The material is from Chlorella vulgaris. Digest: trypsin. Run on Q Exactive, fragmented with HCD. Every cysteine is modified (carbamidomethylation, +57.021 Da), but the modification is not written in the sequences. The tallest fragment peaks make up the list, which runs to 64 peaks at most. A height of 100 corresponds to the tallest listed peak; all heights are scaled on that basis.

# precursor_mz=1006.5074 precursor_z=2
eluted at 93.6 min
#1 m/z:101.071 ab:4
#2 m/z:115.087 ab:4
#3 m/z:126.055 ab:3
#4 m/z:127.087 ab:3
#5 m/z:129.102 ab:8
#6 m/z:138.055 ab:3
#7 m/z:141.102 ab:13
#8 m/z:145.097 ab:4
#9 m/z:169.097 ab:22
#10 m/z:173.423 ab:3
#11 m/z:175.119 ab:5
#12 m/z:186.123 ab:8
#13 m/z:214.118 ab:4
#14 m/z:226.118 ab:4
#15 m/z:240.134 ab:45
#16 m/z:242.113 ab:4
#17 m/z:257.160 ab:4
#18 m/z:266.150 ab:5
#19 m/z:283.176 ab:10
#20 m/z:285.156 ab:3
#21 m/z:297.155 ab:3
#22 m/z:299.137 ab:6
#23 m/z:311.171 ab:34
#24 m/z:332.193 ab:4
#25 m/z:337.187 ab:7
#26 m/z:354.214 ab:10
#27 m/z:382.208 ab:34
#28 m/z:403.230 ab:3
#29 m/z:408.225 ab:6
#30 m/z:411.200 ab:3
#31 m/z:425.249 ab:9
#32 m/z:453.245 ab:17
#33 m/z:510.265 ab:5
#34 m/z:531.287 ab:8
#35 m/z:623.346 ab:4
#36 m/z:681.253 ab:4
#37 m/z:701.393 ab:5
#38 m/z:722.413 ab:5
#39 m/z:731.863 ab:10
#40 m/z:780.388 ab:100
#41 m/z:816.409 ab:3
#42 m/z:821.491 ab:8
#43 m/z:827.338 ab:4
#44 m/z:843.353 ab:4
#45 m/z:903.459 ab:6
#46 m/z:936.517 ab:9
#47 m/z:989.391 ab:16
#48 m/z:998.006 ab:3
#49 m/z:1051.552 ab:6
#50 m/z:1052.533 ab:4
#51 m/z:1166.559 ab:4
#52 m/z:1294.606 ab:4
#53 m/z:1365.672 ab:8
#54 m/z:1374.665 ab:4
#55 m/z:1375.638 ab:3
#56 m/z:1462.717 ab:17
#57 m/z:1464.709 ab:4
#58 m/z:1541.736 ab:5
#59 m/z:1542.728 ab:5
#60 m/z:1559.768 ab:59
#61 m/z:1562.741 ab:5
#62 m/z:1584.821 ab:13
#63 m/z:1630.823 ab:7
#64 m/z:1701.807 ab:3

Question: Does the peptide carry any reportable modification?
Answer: Modifications to report: none.

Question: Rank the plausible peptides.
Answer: AAPAAAPPAQDDDVVLSTFR (fairly confident)

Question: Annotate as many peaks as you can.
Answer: immonium Q 101.071; a2 115.087; int(AP-CO) 141.102; int(AP) 169.097; y1 175.119; int(AAA) 214.118; b3 240.134; int(APP) 266.150; a4 283.176; int(PAQ) 297.155; b4 311.171; int(AAPP) 337.187; a5 354.214; b5 382.208; int(PAAAP) 408.225; a6 425.249; b6 453.245; y4 510.265; y5 623.346; y6 722.413; y13(2+) 731.863; y14(2+) 780.388; y7 821.491; y8 936.517; precursor-NH3(2+) 998.006; y9 1051.552; y10 1166.559; y11 1294.606; y12 1365.672; y13 1462.717; y14-H2O 1541.736; y14-NH3 1542.728; y14 1559.768; y15 1630.823

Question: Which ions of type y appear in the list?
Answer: y1, y4, y5, y6, y7, y8, y9, y10, y11, y12, y13, y14 and y15.

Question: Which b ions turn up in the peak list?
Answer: b3, b4, b5 and b6.

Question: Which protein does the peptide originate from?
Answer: Uncharacterized protein (D9Q98_001862, A0A9D4TV81), residues 33 to 52.

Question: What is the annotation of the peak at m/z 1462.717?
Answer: It is y13 at m/z 1462.717: the last 13 residues (PAQDDDVVLSTFR), charge 1+.